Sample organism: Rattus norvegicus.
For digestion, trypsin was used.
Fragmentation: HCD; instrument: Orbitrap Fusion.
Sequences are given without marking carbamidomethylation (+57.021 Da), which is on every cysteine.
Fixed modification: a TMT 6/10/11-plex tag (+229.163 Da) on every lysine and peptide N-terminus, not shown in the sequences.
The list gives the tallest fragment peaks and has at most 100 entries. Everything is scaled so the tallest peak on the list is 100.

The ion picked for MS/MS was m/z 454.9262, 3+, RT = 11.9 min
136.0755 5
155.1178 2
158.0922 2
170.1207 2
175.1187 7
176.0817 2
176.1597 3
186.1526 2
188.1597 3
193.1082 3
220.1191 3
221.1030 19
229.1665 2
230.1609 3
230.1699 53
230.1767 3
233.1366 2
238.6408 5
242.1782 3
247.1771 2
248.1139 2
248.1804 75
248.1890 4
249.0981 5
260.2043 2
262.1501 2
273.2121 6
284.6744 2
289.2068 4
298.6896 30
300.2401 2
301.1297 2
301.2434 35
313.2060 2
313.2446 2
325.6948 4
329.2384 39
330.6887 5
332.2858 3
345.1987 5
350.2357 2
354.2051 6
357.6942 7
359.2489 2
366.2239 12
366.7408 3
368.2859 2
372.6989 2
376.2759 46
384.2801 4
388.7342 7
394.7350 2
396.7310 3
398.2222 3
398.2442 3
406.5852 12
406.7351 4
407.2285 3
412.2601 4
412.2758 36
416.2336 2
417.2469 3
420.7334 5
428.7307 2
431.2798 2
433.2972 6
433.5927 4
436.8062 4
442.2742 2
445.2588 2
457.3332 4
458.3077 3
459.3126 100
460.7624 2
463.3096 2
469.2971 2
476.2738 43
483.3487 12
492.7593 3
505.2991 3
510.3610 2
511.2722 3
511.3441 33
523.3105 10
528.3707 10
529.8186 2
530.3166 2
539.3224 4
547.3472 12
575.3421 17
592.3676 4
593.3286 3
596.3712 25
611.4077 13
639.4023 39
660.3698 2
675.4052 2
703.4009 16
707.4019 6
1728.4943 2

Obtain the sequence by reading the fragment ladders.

For the precursor at m/z 454.9262 in charge state 3+, the neutral mass is 1361.757 Da.

y fragments, read from the C-terminus, starting with one water and one proton (19.018):
y1 376.2759: +357.2581 = K(+229.16)
y2 523.3105: +147.0346 = M(+15.99)
y3 660.3698: +137.0593 = H
How far from the last y ion to MH+? 702.39 = a gap (residues unknown)

With a proton (1.007) as the starting point, the b ladder from the N-terminus reads:
b1 329.2384: +328.2311 = V with the terminal +229.16
b2 476.2738: +147.0354 = M(+15.99)
b3 575.3421: +99.0683 = V
b4 703.4009: +128.0588 = Q
Difference between MH+ less water and the last b ion: 641.35 = a gap (residues unknown)

Peptide matched to the spectrum: VM(+15.99)VQHM(+15.99)K, computed mass 1361.757 Da.

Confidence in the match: confident
Peaks accounted for:
* 230.1699 = cleaved tag
* 298.6896 = y3-CH4SO++
* 301.2434 = a1
* 329.2384 = b1
* 330.6887 = y3++
* 359.2489 = y1-NH3
* 376.2759 = y1
* 412.2758 = b2-CH4SO
* 420.7334 = b5++
* 433.5927 = precursor-CH4SO+++
* 459.3126 = y2-CH4SO
* 476.2738 = b2
* 505.2991 = y2-H2O
* 511.3441 = b3-CH4SO
* 523.3105 = y2
* 547.3472 = a3
* 575.3421 = b3
* 596.3712 = y3-CH4SO
* 639.4023 = b4-CH4SO
* 660.3698 = y3
* 675.4052 = a4
* 703.4009 = b4